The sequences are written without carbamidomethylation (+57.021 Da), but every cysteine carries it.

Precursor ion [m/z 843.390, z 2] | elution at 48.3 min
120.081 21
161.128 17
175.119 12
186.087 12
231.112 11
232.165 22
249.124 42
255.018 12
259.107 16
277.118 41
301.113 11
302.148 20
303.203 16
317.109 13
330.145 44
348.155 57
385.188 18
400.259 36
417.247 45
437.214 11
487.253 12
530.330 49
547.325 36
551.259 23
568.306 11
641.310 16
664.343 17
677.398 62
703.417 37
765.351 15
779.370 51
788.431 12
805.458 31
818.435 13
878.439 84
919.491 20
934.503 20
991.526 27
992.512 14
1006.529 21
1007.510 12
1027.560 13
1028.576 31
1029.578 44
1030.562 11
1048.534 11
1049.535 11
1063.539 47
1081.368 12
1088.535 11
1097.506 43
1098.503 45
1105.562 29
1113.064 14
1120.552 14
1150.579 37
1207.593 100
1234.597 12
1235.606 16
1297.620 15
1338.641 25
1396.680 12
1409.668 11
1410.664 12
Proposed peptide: EFAMGSGSTDGVFGPVK, 0.90
Theoretical neutral mass: 1684.7767 Da
Cleavages seen: 11 of 16
From protein: Glutamyl-tRNA(Gln) amidotransferase subunit A, mitochondrial (QRSL1, Q9H0R6)
Location: 123-139
Measured neutral mass: 1684.765 Da
Peak assignments: immonium F = 120.081; a2 = 249.124; b2-H2O = 259.107; b2 = 277.118; int FGP = 302.148; b3-H2O = 330.145; b3 = 348.155; y4 = 400.259; y5 = 547.325; y7 = 703.417; y8 = 818.435; y9 = 919.491; y10 = 1006.529; y11 = 1063.539; y12 = 1150.579; y13 = 1207.593; y14 = 1338.641; y15 = 1409.668; y15 isotope = 1410.664

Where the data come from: Sample organism: Homo sapiens. Fragmentation used: HCD.